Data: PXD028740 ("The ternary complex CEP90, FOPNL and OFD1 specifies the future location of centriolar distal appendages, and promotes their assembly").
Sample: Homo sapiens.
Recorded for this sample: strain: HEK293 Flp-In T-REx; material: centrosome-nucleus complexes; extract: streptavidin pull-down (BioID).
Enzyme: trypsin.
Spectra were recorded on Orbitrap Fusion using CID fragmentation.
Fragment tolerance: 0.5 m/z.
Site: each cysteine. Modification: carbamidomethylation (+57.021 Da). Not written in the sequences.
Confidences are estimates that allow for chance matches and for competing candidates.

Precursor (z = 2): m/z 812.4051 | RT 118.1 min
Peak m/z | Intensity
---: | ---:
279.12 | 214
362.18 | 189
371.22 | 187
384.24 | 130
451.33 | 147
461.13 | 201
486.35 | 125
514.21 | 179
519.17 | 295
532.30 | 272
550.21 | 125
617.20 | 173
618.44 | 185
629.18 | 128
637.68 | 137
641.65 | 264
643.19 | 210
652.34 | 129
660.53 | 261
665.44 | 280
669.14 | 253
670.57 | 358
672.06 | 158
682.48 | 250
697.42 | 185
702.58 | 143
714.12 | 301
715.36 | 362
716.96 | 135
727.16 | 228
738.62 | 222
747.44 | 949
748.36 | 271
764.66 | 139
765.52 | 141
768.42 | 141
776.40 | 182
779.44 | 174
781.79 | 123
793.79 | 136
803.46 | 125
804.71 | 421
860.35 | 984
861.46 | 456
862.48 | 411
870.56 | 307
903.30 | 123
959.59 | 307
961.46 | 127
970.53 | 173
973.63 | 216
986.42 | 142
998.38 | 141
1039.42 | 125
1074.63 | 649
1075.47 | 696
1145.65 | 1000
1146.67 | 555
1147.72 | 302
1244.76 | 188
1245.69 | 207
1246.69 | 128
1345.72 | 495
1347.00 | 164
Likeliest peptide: MFTVADVLSQDELR (confident, 99%)
Modifications: none | Calculated mass: 1622.7974 Da | Mass error: -1.1 ppm | Intensity explained: 44% | Species: Homo sapiens | Observed mass: 1622.796 Da
Assignments: b2 at 279.12; b3-18 at 362.18; a4 at 451.33; y4 or b5-18 at 532.30; b5 at 550.21; y5 at 660.53; b6 at 665.44; y6 at 747.44; y6 M+1 at 748.36; parent-18(2+) at 803.46; y7 at 860.35; y7 M+1 at 861.46; y8 at 959.59; y9 at 1074.63; y10 at 1145.65; y10 M+1 at 1146.67; y11 at 1244.76; y12 at 1345.72